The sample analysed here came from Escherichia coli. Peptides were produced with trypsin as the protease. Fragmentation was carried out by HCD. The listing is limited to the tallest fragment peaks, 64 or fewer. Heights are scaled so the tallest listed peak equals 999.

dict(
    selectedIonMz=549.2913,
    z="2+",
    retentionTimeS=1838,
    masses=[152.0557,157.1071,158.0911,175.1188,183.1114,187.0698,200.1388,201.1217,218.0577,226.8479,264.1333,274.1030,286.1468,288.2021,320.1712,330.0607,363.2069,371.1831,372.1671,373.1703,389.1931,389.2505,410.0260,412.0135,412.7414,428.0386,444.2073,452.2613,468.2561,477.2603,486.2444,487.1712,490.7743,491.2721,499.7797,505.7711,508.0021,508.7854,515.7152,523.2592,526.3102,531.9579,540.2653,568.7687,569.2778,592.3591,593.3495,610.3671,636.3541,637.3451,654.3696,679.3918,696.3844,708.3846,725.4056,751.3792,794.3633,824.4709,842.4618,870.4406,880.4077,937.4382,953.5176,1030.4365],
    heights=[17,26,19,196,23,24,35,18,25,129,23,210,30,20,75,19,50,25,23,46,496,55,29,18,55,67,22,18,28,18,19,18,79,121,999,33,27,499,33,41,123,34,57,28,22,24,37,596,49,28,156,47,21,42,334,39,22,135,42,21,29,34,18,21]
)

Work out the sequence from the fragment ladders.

The precursor ion (m/z 549.2913, charge 2+) has a neutral mass of 1096.568 Da.

We read the y series from the C-terminus, starting from water plus a proton (19.018):
y1 175.1188: +156.1010 = R
y2 288.2021: +113.0833 = L/I
y3 389.2505: +101.0484 = T
y4 526.3102: +137.0597 = H
y5 654.3696: +128.0594 = Q
y6 725.4056: +71.0360 = A
y7 824.4709: +99.0653 = V
y8 953.5176: +129.0467 = E
Subtract the last y ion from the whole peptide (MH+): 144.06 = a mass that would fit G + S

b series (read from the N-terminus; start 1.007, a proton):
b? 274.1030: +273.0957 = a mass that would fit C(+57.02) + L/I, or S + W
b? 373.1703: +99.0673 = V
b? 444.2073: +71.0370 = A

What the steps support is [144.06]EVAQHTLR; they leave the rest open. L stands for leucine or isoleucine, which have the same mass.

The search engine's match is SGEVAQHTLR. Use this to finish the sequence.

144.06 = SG (calculated 144.053)
Its calculated mass is 1096.563 Da, and the precursor gives 1096.568.

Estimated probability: 99%
Peak labels: y6 (725.4056), b3 (274.1030), y1 (175.1188), y5 (654.3696), y7 (824.4709), y4 (526.3102), y7++ (412.7414), y3 (389.2505), y6++ (363.2069), y5-H2O (636.3541), b4 (373.1703), y6-NH3 (708.3846), y9++ (505.7711), y8-H2O++ (468.2561), y5-NH3 (637.3451), y1-H2O (157.1071), b5 (444.2073), y2 (288.2021), y1-NH3 (158.0911), y8 (953.5176), y8++ (477.2603)